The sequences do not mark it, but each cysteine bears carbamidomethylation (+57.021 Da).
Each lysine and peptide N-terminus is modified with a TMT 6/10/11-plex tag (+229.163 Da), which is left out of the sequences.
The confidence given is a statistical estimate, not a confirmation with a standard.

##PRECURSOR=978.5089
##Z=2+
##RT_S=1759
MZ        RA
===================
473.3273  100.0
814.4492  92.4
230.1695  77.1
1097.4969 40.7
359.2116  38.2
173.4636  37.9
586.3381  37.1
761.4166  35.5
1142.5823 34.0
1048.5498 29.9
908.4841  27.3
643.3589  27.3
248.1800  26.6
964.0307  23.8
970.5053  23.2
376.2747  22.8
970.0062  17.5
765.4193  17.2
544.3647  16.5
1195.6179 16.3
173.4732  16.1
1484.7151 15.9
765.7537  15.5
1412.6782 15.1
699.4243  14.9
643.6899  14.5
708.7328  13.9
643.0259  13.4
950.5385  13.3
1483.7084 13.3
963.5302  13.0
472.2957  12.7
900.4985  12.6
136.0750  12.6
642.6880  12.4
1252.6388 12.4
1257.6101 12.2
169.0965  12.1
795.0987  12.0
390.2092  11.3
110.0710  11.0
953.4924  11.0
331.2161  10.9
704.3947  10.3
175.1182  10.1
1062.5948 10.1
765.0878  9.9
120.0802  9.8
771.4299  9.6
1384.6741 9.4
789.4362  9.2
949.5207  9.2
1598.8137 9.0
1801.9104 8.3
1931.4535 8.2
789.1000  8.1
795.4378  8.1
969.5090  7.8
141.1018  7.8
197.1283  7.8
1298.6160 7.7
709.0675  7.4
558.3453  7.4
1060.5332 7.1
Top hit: ELNLDYAFGCAPK (90%)
Formula: C83[13C]8H140N18[15N]2O25S
Theoretical neutral mass: 1955.0228 Da
Taxon: Chaetomium thermophilum
Stretches of unproven order: Y6-A7
What each peak is: 376.2747 (y1 +K), 473.3273 (y2 +P), 544.3647 (y3 +A), 704.3947 (y4 +C), 761.4166 (y5 +G), 908.4841 (y6 +F), 1142.5823 (y8 +YA), 1257.6101 (y9 +D), 359.2116 (b1 +E), 472.2957 (b2 +L), 586.3381 (b3 +N), 699.4243 (b4 +L), 814.4492 (b5 +D), 1048.5498 (b7 +YA), 1195.6179 (b8 +F), 1252.6388 (b9 +G), 1412.6782 (b10 +C), 1483.7084 (b11 +A), 331.2161 (a1), 558.3453 (a3), 1384.6741 (a10), 969.5090 (p-H2O 2+), 970.0062 (p-NH3 2+), 141.1018 (internal-AP-CO), 169.0965 (internal-AP), 120.0802 (immonium F), 136.0750 (immonium Y), 230.1695 (intact tag), 970.5053 (p-NH3 2+ 13C), 1484.7151 (b11 13C)

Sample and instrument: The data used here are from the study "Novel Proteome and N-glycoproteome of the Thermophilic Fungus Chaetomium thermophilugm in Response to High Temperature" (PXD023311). Species: Thermochaetoides thermophila. Protein cleavage by trypsin. Acquisition: HCD on Q Exactive Plus.